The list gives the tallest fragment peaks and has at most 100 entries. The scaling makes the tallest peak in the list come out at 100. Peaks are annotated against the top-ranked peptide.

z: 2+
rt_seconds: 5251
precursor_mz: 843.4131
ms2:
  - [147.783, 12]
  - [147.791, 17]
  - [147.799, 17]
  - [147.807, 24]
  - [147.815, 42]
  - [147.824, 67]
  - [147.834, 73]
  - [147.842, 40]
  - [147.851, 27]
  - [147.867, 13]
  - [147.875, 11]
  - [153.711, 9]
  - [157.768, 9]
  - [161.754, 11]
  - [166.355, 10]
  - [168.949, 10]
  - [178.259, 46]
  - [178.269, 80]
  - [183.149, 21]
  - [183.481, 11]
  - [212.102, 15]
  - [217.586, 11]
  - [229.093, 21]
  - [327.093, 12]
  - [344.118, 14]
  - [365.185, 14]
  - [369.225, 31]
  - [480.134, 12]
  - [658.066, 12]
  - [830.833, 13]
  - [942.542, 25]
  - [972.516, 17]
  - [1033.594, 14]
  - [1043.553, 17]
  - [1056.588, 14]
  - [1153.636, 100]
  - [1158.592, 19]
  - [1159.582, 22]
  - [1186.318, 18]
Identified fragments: y3 at 365.19, y8 at 972.52, y9 at 1043.55, y10 at 1158.59, b2 at 229.09, b3 at 344.12, b3-NH3 at 327.09
Candidate: NNDALDAALFYLSMK
Reliability: 90%
Formula: C75H116N18O24S
Precursor mass error: -0.8 ppm
Explained intensity: 12%
Cleavages seen: 6 of 14
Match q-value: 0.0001
Observed mass: 1684.812 Da

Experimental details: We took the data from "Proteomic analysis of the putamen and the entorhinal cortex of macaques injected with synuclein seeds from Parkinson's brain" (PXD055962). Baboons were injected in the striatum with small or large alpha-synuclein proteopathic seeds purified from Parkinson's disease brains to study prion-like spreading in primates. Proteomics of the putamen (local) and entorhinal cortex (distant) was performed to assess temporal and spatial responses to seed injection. Conditions of this sample: organism: Papio (baboon). Cleaved with trypsin. Fragmentation by HCD; spectra measured on Orbitrap Fusion Lumos.